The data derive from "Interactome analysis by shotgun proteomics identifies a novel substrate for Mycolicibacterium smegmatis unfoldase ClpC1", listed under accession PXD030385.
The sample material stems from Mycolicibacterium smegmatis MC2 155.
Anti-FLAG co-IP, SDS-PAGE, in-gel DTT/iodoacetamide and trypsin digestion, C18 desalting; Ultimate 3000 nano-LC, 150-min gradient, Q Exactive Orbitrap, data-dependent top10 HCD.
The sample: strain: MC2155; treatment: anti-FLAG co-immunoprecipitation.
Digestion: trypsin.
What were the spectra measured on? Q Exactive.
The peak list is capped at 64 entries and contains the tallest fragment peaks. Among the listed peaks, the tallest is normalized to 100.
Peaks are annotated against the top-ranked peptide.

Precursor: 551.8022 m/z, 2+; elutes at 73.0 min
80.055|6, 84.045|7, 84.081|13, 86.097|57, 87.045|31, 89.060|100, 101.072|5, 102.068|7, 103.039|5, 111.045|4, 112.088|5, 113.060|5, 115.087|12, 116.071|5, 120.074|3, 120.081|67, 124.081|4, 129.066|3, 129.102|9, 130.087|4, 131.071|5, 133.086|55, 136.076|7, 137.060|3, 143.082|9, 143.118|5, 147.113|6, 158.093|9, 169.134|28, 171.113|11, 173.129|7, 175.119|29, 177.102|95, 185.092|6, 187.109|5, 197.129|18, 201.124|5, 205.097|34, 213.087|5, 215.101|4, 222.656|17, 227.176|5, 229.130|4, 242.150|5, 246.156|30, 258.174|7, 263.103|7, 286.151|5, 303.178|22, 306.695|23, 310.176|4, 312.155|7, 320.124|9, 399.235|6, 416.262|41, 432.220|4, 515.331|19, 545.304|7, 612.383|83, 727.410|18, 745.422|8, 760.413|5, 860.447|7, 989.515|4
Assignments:
175.119 y1+ +R
760.413 y6+
989.515 y9+ +GAT
171.113 b2+ +IG
242.150 b3+ +A
158.093 y1-NH3+
143.118 a2+
84.045 imm Q-NH3
86.097 imm L/I
101.072 imm Q
112.088 imm R-NH3
Peptide call: IGATGWQITR, 65%